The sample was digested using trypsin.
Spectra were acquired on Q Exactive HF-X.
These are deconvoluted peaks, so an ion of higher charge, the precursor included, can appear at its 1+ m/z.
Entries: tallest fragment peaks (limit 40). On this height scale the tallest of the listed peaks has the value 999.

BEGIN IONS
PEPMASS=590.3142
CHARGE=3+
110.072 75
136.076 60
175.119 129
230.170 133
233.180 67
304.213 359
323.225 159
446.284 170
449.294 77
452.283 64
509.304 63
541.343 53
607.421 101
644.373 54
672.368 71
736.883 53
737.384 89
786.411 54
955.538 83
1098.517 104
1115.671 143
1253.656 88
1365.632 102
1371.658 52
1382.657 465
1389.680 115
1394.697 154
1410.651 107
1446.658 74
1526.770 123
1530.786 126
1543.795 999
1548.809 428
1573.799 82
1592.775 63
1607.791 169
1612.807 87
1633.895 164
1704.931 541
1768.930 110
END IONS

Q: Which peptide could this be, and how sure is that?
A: (tmtpro)-FGYNM(ox)NDK(tmtpro)R, probability 0.99

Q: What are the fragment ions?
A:
175.12 → y1
607.42 → y2
304.21 → y2²⁺
452.28 → b1
509.30 → b2
672.37 → b3
786.41 → b4
1253.66 → y8-CH4SO
1098.52 → b7-CH4SO
644.37 → a3
1768.93 → precursor
136.08 → immonium Y